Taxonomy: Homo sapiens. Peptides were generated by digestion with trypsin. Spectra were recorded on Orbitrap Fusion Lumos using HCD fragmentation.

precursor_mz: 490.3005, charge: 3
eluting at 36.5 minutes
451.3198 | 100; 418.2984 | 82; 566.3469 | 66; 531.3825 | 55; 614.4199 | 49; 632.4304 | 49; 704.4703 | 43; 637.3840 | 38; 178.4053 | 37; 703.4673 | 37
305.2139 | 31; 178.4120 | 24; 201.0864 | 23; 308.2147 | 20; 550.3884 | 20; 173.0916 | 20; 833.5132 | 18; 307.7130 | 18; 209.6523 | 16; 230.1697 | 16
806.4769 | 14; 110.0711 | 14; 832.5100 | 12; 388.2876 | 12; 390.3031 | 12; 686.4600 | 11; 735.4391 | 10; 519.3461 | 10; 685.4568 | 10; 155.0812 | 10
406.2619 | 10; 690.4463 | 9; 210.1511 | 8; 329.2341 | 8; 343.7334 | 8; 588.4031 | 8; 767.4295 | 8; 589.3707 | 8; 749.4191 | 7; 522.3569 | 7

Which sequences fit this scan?
[TMTpro]-LLTAEADK[TMTpro] - secure

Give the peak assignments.
y1 (451.3198); b1 (418.2984); y2 (566.3469); b2 (531.3825); b3-18 (614.4199); b3 (632.4304); y3 (637.3840); b4 (703.4673); cleaved tag (305.2139); int(AE) (201.0864); int(TA) (173.0916); b5 (832.5100); a1 (390.3031); b4-18 (685.4568); int(TA-18) (155.0812)

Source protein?
Pleiotropic regulator 1 (PLRG1, O43660), residues 477 to 484.

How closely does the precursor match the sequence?
With a calculated m/z of 490.3004, the error comes to +0.2 ppm.

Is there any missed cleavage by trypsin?
No, none.